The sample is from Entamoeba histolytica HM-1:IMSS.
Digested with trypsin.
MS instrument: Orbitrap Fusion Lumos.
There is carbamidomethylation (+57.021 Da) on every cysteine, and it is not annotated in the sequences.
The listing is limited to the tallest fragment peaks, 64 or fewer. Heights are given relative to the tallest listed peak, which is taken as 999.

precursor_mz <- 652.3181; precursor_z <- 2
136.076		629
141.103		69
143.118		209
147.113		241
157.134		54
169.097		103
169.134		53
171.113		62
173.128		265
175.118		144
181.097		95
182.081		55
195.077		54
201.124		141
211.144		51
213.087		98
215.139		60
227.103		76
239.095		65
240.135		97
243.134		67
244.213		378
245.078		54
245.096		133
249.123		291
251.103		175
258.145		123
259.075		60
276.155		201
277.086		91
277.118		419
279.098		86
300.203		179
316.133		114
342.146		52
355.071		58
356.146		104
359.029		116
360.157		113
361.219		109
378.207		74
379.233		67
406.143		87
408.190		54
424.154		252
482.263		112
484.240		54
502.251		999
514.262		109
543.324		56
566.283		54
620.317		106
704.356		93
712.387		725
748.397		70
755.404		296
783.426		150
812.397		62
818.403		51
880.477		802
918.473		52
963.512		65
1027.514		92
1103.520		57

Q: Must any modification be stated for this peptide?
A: Yes. To report: oxidation on M3.

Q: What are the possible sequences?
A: FEM(ox)PAPLPEEK
Certainty: 99%

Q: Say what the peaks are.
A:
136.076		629 [none]
141.103		69 [PA-CO internal]
143.118		209 [none]
147.113		241 [y(1)+]
157.134		54 [none]
169.097		103 [PA internal]
169.134		53 [none]
171.113		62 [none]
173.128		265 [none]
175.118		144 [none]
181.097		95 [none]
182.081		55 [none]
195.077		54 [none]
201.124		141 [none]
211.144		51 [PL internal]
213.087		98 [none]
215.139		60 [none]
227.103		76 [PE internal]
239.095		65 [none]
240.135		97 [none]
243.134		67 [none]
244.213		378 [none]
245.078		54 [none]
245.096		133 [M(ox)P internal]
249.123		291 [a(2)+]
251.103		175 [none]
258.145		123 [y(2)-H2O+]
259.075		60 [EM(ox)-H2O internal]
276.155		201 [y(2)+]
277.086		91 [EM(ox) internal]
277.118		419 [b(2)+]
279.098		86 [none]
300.203		179 [none]
316.133		114 [M(ox)PA internal]
342.146		52 [none]
355.071		58 [none]
356.146		104 [PEE internal]
359.029		116 [none]
360.157		113 [b(3)-CH4SO+]
361.219		109 [none]
378.207		74 [none]
379.233		67 [PAPL internal]
406.143		87 [b(3)-H2O+]
408.190		54 [none]
424.154		252 [b(3)+]
482.263		112 [y(9)-CH4SO++]
484.240		54 [y(4)-H2O+]
502.251		999 [y(4)+]
514.262		109 [y(9)++]
543.324		56 [none]
566.283		54 [PLPEE internal]
620.317		106 [precursor-CH4SO++]
704.356		93 [none]
712.387		725 [y(6)+]
748.397		70 [none]
755.404		296 [none]
783.426		150 [y(7)+]
812.397		62 [none]
818.403		51 [none]
880.477		802 [y(8)+]
918.473		52 [none]
963.512		65 [y(9)-CH4SO+]
1027.514		92 [y(9)+]
1103.520		57 [none]